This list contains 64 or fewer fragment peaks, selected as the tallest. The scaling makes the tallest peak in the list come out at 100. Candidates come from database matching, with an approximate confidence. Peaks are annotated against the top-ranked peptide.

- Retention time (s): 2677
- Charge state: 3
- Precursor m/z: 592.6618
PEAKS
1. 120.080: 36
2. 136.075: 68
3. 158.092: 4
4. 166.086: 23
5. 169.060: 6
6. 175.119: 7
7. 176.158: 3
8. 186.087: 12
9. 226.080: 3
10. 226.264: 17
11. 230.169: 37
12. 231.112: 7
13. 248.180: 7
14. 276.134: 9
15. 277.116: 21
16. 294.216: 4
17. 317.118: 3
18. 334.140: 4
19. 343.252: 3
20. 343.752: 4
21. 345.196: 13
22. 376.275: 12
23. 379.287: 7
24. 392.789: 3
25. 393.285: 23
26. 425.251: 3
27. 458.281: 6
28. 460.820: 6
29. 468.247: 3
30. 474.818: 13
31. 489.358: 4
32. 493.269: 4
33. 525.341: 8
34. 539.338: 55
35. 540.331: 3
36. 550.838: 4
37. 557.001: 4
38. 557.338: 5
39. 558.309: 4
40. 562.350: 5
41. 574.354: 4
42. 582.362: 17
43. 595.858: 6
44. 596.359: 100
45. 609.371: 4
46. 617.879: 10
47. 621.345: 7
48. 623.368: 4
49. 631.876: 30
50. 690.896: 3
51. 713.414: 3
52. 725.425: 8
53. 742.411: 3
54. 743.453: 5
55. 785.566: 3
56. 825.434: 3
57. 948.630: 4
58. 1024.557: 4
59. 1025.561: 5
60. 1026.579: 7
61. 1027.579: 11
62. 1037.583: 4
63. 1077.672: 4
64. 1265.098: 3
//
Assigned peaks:
  166.09 y1 +F
  294.22 b1^2 +(+229.16)-K(+229.16)
  343.75 b2^2 +V
  785.57 b3 +V
  393.29 b3^2
  948.63 b4 +Y
  474.82 b4^2
  1077.67 b5 +E
  539.34 b5^2
  596.36 b6^2 +N
  631.88 b7^2 +A
  713.41 b8^2 +Y
  276.13 y2-H2O
  277.12 y2-NH3
  334.14 y3-NH3
  623.37 b7-NH3^2
  158.09 NA-CO internal
  186.09 NA internal
  120.08 F immonium
  136.08 Y immonium
  230.17 tag ion
Candidate: (+229.16)-K(+229.16)VVYENAYGQF (confidence 0.99)
Monoisotopic mass: 1774.9660 Da
Intensity explained: 65%
Cleavages seen: 9 of 10
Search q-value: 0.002
Protein match: Thioredoxin reductase 1, cytoplasmic (TXNRD1, Q16881)
Location: 274-284
Taxon: Homo sapiens
Termini: one end was not made by the enzyme

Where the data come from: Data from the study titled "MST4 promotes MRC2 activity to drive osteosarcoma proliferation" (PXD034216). The specimen is from Homo sapiens. Experimental condition: strain: SaOS-2; material: osteosarcoma cells; tmt mix: MST4 overexpression and empty vector control, three replicates each. Proteolysis: trypsin. Run on Orbitrap Fusion, fragmented with HCD.